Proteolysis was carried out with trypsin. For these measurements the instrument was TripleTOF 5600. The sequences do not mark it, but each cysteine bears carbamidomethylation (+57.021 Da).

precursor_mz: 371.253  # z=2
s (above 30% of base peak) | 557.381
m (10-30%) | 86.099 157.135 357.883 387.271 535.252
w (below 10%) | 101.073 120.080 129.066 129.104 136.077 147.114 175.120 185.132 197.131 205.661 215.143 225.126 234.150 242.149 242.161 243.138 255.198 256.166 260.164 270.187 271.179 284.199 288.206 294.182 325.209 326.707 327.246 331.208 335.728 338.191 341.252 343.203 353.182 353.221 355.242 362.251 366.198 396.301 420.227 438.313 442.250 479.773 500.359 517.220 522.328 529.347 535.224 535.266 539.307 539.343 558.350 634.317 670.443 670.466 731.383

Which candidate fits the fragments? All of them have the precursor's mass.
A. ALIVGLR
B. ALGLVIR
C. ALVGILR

B, namely ALGLVIR.

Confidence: firm, 99%
Annotated peaks:
| m/z | ion |
|---|---|
| 86.099 | immonium L/I |
| 157.135 | a2 |
| 175.120 | y1 |
| 185.132 | b2 |
| 242.149 | b3 |
| 271.179 | y2-17 |
| 284.199 | int LGL |
| 288.206 | y2 |
| 335.728 | y6^2 |
| 355.242 | b4 |
| 362.251 | prec-18^2 |
| 387.271 | y3 |
| 500.359 | y4 |
| 557.381 | y5 |
| 670.466 | y6 |